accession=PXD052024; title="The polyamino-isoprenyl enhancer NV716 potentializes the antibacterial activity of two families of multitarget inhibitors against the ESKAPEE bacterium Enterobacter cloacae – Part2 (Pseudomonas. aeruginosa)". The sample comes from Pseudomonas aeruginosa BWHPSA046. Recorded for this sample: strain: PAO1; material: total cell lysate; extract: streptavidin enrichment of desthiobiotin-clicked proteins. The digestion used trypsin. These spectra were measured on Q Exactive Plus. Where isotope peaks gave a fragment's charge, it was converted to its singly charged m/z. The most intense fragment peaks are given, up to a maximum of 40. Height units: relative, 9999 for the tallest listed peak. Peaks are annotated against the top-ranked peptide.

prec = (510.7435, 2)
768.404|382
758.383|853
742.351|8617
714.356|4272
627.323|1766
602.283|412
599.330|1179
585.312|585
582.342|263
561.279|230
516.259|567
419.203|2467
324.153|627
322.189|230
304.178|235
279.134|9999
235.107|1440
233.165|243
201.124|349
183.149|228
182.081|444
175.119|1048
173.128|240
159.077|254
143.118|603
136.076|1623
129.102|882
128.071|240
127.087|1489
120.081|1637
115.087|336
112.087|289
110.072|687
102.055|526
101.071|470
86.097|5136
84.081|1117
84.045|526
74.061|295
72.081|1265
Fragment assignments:
182.081 y1 +Y
279.134 y2 +P
602.283 y5 +PPE
758.383 y6 +R
419.203 b3 +DFR
516.259 b4 +P
742.351 b6 +PE
235.107 a2
714.356 a6
304.178 internal FR
324.153 internal PPE
84.045 immonium E-H2O
102.055 immonium E
112.087 immonium R-NH3
120.081 immonium F
136.076 immonium Y
Peptide call: DFRPPEPY, firm
Chemical formula: C48H65N11O14
Calculated monoisotopic mass: 1019.4712 Da
Error: +1.2 ppm
Explained intensity: 64%
Source protein: Large ribosomal subunit protein uL6 (rplF, Q9HWF0)
Measured neutral mass: 1019.472 Da
Peptide ends: one end was not made by the enzyme